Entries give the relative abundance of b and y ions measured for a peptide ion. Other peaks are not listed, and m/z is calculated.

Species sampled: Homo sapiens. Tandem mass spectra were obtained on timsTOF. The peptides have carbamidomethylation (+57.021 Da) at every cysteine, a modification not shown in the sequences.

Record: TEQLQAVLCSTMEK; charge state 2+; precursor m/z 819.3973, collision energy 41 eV
276.16 -> 16 y2
359.16 -> 100 b3
407.20 -> 27 y3
472.24 -> 70 b4
508.24 -> 22 y4
595.28 -> 35 y5
600.30 -> 26 b5
671.34 -> 46 b6
755.31 -> 79 y6
770.40 -> 61 b7
868.39 -> 36 y7
883.49 -> 18 b8
967.46 -> 50 y8
1038.50 -> 42 y9
1166.55 -> 22 y10
1279.64 -> 24 y11
1407.70 -> 21 y12

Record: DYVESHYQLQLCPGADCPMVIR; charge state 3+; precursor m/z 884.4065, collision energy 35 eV
378.17 -> 26 b3
511.71 -> 30 b8^2
558.27 -> 100 y10^2
568.26 -> 36 b9^2
615.36 -> 20 y5
632.29 -> 61 b10^2
638.29 -> 26 y11^2
688.83 -> 93 b11^2
694.83 -> 47 y12^2
775.40 -> 20 y6
845.88 -> 49 b14^2
890.42 -> 65 y7
894.36 -> 31 b7
960.96 -> 25 y16^2
1018.48 -> 17 y9
1022.42 -> 44 b8
1115.53 -> 49 y10
1135.51 -> 31 b9
1263.56 -> 31 b10
1275.56 -> 28 y11
1376.65 -> 35 b11
1388.65 -> 25 y12
1536.68 -> 7 b12

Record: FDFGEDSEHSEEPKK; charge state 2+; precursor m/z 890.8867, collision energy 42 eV
372.26 -> 99 y3
501.30 -> 100 y4
596.24 -> 42 b5
630.35 -> 49 y5
717.38 -> 67 y6
854.44 -> 24 y7
983.48 -> 63 y8
1070.51 -> 50 y9
1371.60 -> 45 y12
1409.51 -> 75 b12

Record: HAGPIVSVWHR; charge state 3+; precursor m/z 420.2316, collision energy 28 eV
266.12 -> 83 b3
312.18 -> 69 y2
363.18 -> 24 b4
476.26 -> 100 b5
497.29 -> 21 y8^2
498.26 -> 43 y3
575.33 -> 17 b6
597.33 -> 60 y4
662.36 -> 11 b7
684.36 -> 41 y5
761.43 -> 45 b8
783.43 -> 62 y6

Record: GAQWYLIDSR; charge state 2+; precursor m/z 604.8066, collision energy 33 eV
443.20 -> 100 b4
490.26 -> 96 y4
603.35 -> 46 y5
719.35 -> 70 b6
766.41 -> 65 y6
832.44 -> 46 b7
952.49 -> 42 y7

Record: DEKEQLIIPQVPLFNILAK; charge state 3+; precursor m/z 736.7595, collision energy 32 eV
428.72 -> 44 b7^2
444.32 -> 33 y4
458.29 -> 68 y8^2
558.36 -> 55 y5
597.82 -> 55 b10^2
620.38 -> 37 y11^2
630.27 -> 21 b5
676.92 -> 67 y12^2
705.43 -> 50 y6
743.36 -> 49 b6
818.51 -> 46 y7
856.44 -> 31 b7
915.57 -> 81 y8
918.55 -> 14 y16^2
969.53 -> 100 b8
1014.63 -> 14 y9
1194.64 -> 23 b10
1239.75 -> 20 y11
1293.70 -> 35 b11